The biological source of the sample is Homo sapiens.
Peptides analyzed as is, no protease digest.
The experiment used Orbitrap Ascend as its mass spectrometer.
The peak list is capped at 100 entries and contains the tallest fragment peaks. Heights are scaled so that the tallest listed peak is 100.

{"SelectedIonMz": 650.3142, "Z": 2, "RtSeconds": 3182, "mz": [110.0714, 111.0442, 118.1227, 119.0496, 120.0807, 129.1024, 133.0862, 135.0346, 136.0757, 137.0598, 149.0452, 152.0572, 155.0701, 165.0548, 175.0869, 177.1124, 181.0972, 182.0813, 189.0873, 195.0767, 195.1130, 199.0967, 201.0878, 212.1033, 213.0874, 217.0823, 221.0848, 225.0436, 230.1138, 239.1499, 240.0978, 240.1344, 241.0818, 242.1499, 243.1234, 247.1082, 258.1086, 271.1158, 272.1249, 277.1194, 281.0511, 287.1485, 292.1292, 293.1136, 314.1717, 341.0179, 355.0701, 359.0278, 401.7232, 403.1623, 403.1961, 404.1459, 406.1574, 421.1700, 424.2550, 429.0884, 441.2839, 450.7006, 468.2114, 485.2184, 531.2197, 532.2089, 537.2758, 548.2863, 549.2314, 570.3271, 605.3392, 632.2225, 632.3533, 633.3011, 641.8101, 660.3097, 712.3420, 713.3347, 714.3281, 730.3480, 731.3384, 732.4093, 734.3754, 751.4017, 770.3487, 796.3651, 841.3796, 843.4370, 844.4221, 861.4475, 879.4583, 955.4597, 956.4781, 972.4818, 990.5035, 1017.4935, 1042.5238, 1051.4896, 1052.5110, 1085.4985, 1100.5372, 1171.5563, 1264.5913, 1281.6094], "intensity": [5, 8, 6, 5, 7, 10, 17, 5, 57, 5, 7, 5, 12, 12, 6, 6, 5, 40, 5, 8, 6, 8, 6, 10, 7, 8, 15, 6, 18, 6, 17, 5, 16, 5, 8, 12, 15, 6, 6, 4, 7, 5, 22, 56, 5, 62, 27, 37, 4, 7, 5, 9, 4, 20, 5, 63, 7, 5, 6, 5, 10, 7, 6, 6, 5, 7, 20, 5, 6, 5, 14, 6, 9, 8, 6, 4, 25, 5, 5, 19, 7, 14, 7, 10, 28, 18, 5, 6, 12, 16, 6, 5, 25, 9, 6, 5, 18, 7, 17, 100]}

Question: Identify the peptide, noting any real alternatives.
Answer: QEYQKALQEY
Match probability: 98%

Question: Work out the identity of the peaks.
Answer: 136.08 is immonium Y, 182.08 is y_1, 230.11 is a_2, 240.10 is b_2-H2O, 241.08 is b_2-NH3, 258.11 is b_2, 293.11 is y_2-H2O, 403.16 is b_3-H2O, 404.15 is b_3-NH3, 421.17 is b_3, 441.28 is QKAL internal, 531.22 is b_4-H2O, 532.21 is b_4-NH3, 549.23 is b_4, 730.35 is b_6-H2O, 731.34 is b_6-NH3, 734.38 is y_6-NH3, 751.40 is y_6, 843.44 is b_7-H2O, 844.42 is b_7-NH3, 861.45 is b_7, 879.46 is y_7, 972.48 is b_8-NH3, 1042.52 is y_8, 1100.54 is b_9-H2O, 1171.56 is y_9

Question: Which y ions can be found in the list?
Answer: y1, y6, y7, y8 and y9.

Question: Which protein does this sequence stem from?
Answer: Uncharacterized protein C8orf76 (C8orf76, Q96K31), residues 68 to 77; number of other genes with the same peptide: 1.

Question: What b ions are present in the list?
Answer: b2, b3, b4 and b7.

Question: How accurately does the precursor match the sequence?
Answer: Theory gives m/z 650.3144; the error is then -0.3 ppm.